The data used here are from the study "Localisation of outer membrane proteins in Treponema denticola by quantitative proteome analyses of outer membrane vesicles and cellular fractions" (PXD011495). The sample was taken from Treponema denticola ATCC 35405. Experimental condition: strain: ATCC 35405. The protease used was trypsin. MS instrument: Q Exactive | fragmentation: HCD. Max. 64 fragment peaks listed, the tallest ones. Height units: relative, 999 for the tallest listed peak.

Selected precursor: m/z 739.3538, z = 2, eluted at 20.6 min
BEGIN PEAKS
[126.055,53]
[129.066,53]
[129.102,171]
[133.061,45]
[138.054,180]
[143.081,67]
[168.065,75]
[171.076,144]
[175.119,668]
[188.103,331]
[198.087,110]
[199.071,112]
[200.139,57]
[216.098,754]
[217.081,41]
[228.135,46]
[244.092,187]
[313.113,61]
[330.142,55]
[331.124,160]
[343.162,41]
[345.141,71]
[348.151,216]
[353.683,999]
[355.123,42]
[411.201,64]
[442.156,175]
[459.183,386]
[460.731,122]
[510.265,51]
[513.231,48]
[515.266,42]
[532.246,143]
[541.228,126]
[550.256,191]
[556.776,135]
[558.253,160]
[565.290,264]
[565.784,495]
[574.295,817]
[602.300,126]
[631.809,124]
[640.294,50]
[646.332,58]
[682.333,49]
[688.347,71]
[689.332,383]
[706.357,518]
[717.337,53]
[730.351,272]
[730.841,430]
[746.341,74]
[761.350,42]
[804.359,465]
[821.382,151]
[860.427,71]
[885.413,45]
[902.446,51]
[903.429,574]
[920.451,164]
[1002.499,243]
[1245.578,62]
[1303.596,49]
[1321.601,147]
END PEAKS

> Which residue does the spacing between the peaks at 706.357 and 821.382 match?
Between the peaks lies a gap of 115.025, matching aspartate (D), for which the residue mass is 115.027.

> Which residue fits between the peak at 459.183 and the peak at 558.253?
The spacing of 99.070 matches valine (V), whose residue mass is 99.068.

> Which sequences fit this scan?
NTDQVVDSSSNRR
Chance of being right: 0.99
Alternatives: none

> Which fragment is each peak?
175.12 y1, 188.10 a2, 198.09 b2-H2O, 199.07 b2-NH3, 200.14 int QV-CO, 216.10 b2, 217.08 int TD, 228.14 int QV, 244.09 int DQ, 313.11 b3-H2O, 331.12 b3, 343.16 int DQV, 345.14 int TDQ, 353.68 y6 2+, 411.20 y7 2+, 442.16 b4-NH3, 459.18 b4, 460.73 y8 2+, 510.27 y9 2+, 515.27 y4-NH3, 541.23 b5-NH3, 558.25 b5, 565.29 y10-H2O 2+, 565.78 y10-NH3 2+, 574.30 y10 2+, 602.30 y5-NH3, 631.81 y11 2+, 640.29 b6-NH3, 682.33 y12 2+, 688.35 y6-H2O, 689.33 y6-NH3, 706.36 y6, 730.35 p-H2O 2+, 730.84 p-NH3 2+, 804.36 y7-NH3, 821.38 y7, 902.45 y8-H2O, 903.43 y8-NH3, 920.45 y8, 1002.50 y9-NH3, 1245.58 y11-NH3, 1303.60 b12

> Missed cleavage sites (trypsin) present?
1, located after R12.